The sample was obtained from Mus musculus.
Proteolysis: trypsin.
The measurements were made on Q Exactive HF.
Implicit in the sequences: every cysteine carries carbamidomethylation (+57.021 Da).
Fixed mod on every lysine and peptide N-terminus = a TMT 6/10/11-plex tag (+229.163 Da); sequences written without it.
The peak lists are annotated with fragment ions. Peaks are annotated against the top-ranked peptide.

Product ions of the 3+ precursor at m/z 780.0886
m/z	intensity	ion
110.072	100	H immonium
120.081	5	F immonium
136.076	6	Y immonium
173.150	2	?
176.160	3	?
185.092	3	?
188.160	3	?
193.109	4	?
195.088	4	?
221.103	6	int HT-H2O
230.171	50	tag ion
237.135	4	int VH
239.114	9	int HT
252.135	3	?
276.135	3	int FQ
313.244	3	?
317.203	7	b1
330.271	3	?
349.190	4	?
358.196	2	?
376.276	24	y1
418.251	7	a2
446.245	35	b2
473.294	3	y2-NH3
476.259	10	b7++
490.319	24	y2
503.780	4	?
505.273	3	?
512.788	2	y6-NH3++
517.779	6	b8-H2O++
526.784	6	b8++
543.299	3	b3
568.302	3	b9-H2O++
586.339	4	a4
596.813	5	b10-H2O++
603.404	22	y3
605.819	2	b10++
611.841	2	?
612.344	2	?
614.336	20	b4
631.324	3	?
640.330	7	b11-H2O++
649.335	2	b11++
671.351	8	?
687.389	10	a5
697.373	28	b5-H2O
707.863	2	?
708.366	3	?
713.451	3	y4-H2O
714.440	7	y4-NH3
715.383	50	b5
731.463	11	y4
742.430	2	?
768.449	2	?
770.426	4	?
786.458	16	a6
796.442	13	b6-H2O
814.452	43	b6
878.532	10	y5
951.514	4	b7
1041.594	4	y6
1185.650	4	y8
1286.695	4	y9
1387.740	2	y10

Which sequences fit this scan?
SEPATVHTTGSYFQLNK
Reliability: 99%
Could also be: nothing close

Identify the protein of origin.
Fibronectin type III and SPRY domain-containing protein 2 (Fsd2, Q8BZ52), residues 521 to 537.

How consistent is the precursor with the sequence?
Calculation gives m/z 780.0863, hence an error of +3.0 ppm.

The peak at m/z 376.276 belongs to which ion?
The peak at m/z 376.276 is the ion y1, which here means the last residue (K), charge 1+.